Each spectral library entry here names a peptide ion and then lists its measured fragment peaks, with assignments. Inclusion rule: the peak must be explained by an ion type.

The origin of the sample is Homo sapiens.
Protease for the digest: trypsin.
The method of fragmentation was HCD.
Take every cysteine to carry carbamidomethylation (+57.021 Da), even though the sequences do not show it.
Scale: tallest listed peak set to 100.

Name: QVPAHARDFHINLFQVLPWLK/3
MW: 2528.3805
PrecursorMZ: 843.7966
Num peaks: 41
101.070 8 a1
147.113 26 y1
200.139 96 a2
210.124 18 b2-H2O
228.135 42 b2
256.145 14 internal PW-CO
260.196 25 y2
284.139 22 internal PW
397.225 12 internal LPW
446.277 7 y3
543.327 67 y4
571.784 18 b10-NH3²⁺
580.288 22 b10²⁺
636.836 28 b11²⁺
656.417 12 y5
693.856 9 b12²⁺
694.360 9 b12²⁺ isotope
741.890 9 b13-NH3²⁺
750.400 10 b13²⁺
755.488 11 y6
768.091 43 y19³⁺
815.418 8 b14-NH3²⁺
815.920 9 b14-NH3²⁺ isotope
823.928 19 b14²⁺
824.432 34 b14²⁺ isotope
837.799 20 precursor-H2O³⁺
838.128 39 precursor-NH3³⁺
875.460 10 b8
879.446 24 b15-NH3²⁺
883.547 15 y7
887.965 23 b15²⁺
928.989 15 b16-NH3²⁺
929.484 23 b16-NH3²⁺ isotope
937.483 19 b16²⁺
985.532 13 b17-NH3²⁺
994.052 18 b17²⁺
1030.600 17 y8
1067.592 9 y17²⁺
1103.115 7 y18²⁺
1151.634 100 y19²⁺
1257.737 17 y10
Chance of being right: 0.99